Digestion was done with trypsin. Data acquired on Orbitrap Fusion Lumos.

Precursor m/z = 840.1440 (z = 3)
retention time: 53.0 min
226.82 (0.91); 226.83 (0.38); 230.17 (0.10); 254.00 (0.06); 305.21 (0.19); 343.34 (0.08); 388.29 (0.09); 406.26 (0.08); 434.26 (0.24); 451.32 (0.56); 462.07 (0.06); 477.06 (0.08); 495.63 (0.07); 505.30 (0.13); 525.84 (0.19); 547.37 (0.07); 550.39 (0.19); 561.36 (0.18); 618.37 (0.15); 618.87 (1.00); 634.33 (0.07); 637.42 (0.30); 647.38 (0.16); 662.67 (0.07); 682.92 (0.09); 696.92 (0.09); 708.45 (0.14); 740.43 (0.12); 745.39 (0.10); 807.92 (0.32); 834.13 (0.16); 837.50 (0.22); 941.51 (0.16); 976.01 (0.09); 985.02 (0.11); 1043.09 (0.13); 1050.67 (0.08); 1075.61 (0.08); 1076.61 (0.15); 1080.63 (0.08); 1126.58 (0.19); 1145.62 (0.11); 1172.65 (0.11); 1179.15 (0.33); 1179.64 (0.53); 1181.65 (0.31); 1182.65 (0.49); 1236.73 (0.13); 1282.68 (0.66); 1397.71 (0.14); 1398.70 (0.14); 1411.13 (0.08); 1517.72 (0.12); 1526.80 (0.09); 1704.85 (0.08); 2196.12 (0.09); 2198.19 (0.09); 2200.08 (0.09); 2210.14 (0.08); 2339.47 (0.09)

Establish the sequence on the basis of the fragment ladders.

The 3+ precursor ion, m/z 840.1440, has neutral mass 2517.410 Da.

We read the y series from the C-terminus, starting from water plus a proton (19.018):
y1 451.32: +432.30 = K(+304.21)
y2 550.39: +99.07 = V
y3 637.42: +87.03 = S
y4 708.45: +71.03 = A
y5 837.50: +129.05 = E
y 1126.58: +289.08 = possibly C + W
y 1282.68: +156.10 = possibly R, or G + V
y 1397.71: +115.03 = a mass that would fit D
Subtracting the last y ion from MH+: 1120.71 = a gap (residues unknown)

b fragments, read from the N-terminus, starting with one proton (1.007):
b1 434.26: +433.25 = E with the terminal +304.21
b2 505.30: +71.04 = A
b3 618.37: +113.07 = L/I
b4 1050.67: +432.30 = K(+304.21)
b 1236.73: +186.06 = possibly W, or A + D, or E + G

Between the cleavages of b 1050.67 and y 1397.71, by the precursor mass: 71.04 = A

Sequence with mass gaps: [+304.2071]-EALK[+304.2071]A[115.03 Da][156.10 Da][289.08 Da]EASVK[+304.2071]. L is written for L/I.

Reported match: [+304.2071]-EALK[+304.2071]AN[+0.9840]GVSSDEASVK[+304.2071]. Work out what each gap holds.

- N[+0.9840]: calculated 115.027, observed 115.03
- GV: calculated 156.090, observed 156.10
- SSD: calculated 289.091, observed 289.08
The peptide's calculated mass is 2517.411 Da.

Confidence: 99%
Labelled peaks: 618.87 b6^2, 1282.68 y10, 451.32 y1, 637.42 y3, 434.26 b1, 837.50 y5, 1126.58 y8, 525.84 b4^2, 305.21 tag ion, 550.39 y2, 561.36 b5^2, 834.13 precursor-18^3, 941.51 b13^2, 647.38 b7^2, 618.37 b3, 1398.70 y11 13C, 708.45 y4, 1397.71 y11, 1043.09 y15^2, 505.30 b2, 1236.73 b6, 740.43 b9^2, 985.02 b14^2, 696.92 b8^2, 976.01 b14-18^2, 406.26 a1, 1050.67 b4